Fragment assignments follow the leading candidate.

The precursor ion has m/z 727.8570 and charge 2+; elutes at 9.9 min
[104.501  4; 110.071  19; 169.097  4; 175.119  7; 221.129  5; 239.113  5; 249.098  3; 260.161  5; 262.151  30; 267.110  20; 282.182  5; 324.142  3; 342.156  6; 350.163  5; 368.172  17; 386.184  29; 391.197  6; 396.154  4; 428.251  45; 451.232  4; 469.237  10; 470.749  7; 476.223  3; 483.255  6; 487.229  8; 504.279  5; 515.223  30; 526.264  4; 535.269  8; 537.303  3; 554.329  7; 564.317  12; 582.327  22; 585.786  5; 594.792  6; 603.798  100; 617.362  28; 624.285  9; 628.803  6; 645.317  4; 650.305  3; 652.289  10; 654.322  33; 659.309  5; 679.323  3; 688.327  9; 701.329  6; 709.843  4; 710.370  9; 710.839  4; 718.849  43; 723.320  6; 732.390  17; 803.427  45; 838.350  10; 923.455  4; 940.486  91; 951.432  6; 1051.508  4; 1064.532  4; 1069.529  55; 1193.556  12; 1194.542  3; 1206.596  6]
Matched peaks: [(110.071, "Imm-H"), (175.119, "y1"), (221.129, "a2"), (239.113, "int(TH)"), (249.098, "int(HE-H2O)"), (262.151, "y2"), (267.110, "int(HE)"), (368.172, "b3-H2O"), (386.184, "b3"), (391.197, "y3"), (470.749, "y8²⁺"), (476.223, "b8²⁺"), (487.229, "a4"), (504.279, "y4"), (515.223, "b4"), (526.264, "y9-H2O²⁺"), (535.269, "y9²⁺"), (594.792, "y10-H2O²⁺"), (603.798, "y10²⁺"), (617.362, "y5"), (645.317, "y11-H2O²⁺"), (652.289, "b5"), (654.322, "y11²⁺"), (718.849, "precursor-H2O²⁺"), (723.320, "b6"), (732.390, "y6"), (803.427, "y7"), (838.350, "b7"), (923.455, "y8-NH3"), (940.486, "y8"), (951.432, "b8"), (1051.508, "y9-H2O"), (1069.529, "y9"), (1193.556, "b10"), (1206.596, "y10")]
Top candidate: FTHEHADLLESR
Confidence: 0.99
Formula: C63H95N19O21; Mass error: +3.1 ppm; Neutral mass: 1453.699 Da

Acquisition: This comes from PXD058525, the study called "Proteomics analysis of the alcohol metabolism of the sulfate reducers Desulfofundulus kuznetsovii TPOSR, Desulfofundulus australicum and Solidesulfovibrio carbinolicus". Recorded for this sample: organism: Desulfofundulus kuznetsovii; strain: TPOSR; material: cells; genotype: wild type; treatment: electron donor: lactate (control); dose: 20 mM; time: mid-exponential phase; setting: 55 °C. Enzyme used for proteolysis: trypsin. Spectra were acquired by HCD fragmentation; the instrument was Orbitrap Exploris 480.